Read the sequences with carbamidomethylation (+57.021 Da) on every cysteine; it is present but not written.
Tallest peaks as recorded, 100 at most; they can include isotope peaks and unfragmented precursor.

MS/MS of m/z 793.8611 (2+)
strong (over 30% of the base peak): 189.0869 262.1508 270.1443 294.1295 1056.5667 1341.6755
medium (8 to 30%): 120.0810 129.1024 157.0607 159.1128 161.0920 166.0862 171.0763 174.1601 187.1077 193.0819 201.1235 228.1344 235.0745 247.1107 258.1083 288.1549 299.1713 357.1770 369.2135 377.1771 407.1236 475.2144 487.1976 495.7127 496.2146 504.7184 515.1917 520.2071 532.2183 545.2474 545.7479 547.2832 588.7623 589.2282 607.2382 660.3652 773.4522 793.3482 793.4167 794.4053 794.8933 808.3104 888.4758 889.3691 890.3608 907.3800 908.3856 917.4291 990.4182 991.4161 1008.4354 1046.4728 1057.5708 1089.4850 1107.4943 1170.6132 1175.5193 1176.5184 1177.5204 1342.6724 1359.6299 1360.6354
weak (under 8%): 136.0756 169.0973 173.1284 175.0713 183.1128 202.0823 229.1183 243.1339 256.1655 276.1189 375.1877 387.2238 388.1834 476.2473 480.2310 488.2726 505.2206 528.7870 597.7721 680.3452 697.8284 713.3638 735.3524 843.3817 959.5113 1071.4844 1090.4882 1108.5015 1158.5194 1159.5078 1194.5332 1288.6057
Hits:
1) M[Oxidation]SGDLSSNVTVSVTSS	almost certain
Modifications: oxidation on M1
Explained intensity: 31%
Bond coverage: 11 of 15
Protein: Keratin, type II cytoskeletal 2 epidermal (KRT2, P35908)
Residues: 491-506
Species: Homo sapiens
Cleavage: one end was not made by the enzyme
Order not shown by the fragments: M1-S2, G3-D4, S7-N8
Assigned peaks: [(171.0763, "b2-CH4SO"), (175.0713, "y2-H2O"), (193.0819, "y2"), (235.0745, "b2"), (270.1443, "int LSS-H2O"), (276.1189, "y3-H2O"), (288.1549, "int LSS"), (294.1295, "y3"), (375.1877, "y4-H2O"), (387.2238, "int VTVS"), (388.1834, "int SSNV"), (407.1236, "b4"), (480.2310, "y5"), (520.2071, "b5"), (589.2282, "b6-H2O"), (607.2382, "b6"), (680.3452, "y7"), (808.3104, "b8"), (843.3817, "b9-CH4SO"), (889.3691, "b9-H2O"), (890.3608, "b9-NH3"), (907.3800, "b9"), (908.3856, "b9 isotope"), (990.4182, "b10-H2O"), (991.4161, "b10-H2O isotope"), (1008.4354, "b10"), (1089.4850, "b11-H2O"), (1090.4882, "b11-H2O isotope"), (1107.4943, "b11"), (1108.5015, "b11 isotope"), (1176.5184, "b12-H2O"), (1177.5204, "b12-H2O isotope"), (1194.5332, "b12")]

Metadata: The sample analysed here came from Lodderomyces parapsilosis CDC317. Sample details: strain: CDC 317 (ATCC MYA-4646); material: biofilm-derived extracellular vesicles; medium: RPMI 1640; time: 48 h biofilm; setting: biofilm in roller bottles, 37 °C. The peptides come from proteins digested with trypsin. Data were collected on Q Exactive.